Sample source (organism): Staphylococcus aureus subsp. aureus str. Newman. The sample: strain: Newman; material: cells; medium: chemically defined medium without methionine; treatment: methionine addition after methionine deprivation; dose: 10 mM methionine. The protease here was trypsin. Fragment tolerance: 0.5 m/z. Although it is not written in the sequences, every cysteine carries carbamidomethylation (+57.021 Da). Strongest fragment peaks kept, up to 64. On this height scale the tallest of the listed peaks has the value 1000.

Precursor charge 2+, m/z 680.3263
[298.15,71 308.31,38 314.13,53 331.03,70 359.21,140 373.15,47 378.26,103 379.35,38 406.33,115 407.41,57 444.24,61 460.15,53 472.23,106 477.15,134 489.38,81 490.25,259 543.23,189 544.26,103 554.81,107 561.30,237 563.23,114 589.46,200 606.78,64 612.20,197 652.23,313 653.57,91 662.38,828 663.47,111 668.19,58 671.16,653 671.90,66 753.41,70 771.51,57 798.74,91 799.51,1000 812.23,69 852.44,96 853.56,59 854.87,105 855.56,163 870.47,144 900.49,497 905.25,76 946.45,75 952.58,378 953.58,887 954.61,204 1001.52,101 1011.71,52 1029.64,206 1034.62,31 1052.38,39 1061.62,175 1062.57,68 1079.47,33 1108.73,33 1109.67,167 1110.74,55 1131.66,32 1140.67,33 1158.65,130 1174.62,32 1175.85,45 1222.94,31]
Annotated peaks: y3 +SSR[+10.0083] = 359.21 | y4 +M = 490.25 | y5 +V = 589.46 | y7 +PI = 799.51 | y8 +T = 900.49 | y9 +E = 1029.64 | y10 +E = 1158.65 | b4 = 460.15 | b5 +T = 561.30 | b7 +PI = 771.51 | b8 +V = 870.47 | b9 +M = 1001.52 | y4-H2O = 472.23 | y9-H2O = 1011.71 | y10-H2O = 1140.67 | b3-NH3 = 314.13 | b5-H2O = 543.23 | b7-H2O = 753.41 | b8-H2O = 852.44 | precursor-H2O++ = 671.16
Ranking:
- SNEETPIVMSSR[+10.0083]	99%
Mods: a heavy SILAC label on R12
Backbone bonds with an ion: 7 of 11
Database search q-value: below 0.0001
Protein's organism: Staphylococcus aureus
Observed mass: 1358.638 Da
Residues the ladder does not order: S1-N2, P6-I7, S10-R12